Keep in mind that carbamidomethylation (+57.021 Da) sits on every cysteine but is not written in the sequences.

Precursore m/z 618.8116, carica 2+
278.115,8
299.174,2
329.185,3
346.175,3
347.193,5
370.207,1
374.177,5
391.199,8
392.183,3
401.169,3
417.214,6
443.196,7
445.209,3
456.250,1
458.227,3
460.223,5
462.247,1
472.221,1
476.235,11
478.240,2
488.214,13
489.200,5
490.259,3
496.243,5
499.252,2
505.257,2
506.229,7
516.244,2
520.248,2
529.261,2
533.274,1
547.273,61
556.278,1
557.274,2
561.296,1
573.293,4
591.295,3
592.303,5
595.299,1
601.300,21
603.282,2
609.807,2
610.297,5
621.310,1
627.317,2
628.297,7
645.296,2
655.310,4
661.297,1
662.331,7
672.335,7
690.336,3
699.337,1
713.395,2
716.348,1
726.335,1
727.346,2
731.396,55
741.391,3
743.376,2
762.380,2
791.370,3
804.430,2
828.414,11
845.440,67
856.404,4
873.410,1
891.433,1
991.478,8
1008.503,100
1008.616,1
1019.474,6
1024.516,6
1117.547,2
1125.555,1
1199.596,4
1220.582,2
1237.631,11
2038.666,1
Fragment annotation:
347.193: y3+
476.235: y4+
547.273: y5+
731.396: y7+
845.440: y8+
1008.503: y9+
392.183: b3+
506.229: b4+
1019.474: b9+
329.185: y3-H2O+
458.227: y4-H2O+
529.261: y5-H2O+
713.395: y7-H2O+
828.414: y8-NH3+
991.478: y9-NH3+
496.243: y9-NH3++
374.177: b3-H2O+
488.214: b4-H2O+
489.200: b4-NH3+
601.300: b5-H2O+
672.335: b6-H2O+
743.376: b7-H2O+
873.410: b8-NH3+
609.807: parent-H2O++
610.297: parent-NH3++
278.115: internal YN
299.174: internal NLA
370.207: internal NLAA
391.199: internal YNL
401.169: internal AAEE
Matches:
- EVYNLAAEEAK (99%)
Mods: none
Calculated mass: 1235.6034 Da
Bond coverage: 7 of 10
Measured neutral mass: 1235.609 Da
Residues whose order the peaks leave open: E1-V2, L5-A6, A10-K11

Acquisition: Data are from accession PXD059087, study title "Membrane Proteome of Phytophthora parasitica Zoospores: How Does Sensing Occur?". The sample derives from Phytophthora nicotianae. Recorded for this sample: material: zoospore flagella membrane fraction; time: zoospore stage; medium: V8 liquid medium, then 2% water agar for 7 days, zoospores released in water; extract: membrane-enriched (Mem-PER), SDS-PAGE gel band in-gel tryptic digest. For digestion, trypsin was used. The instrument was timsTOF Pro.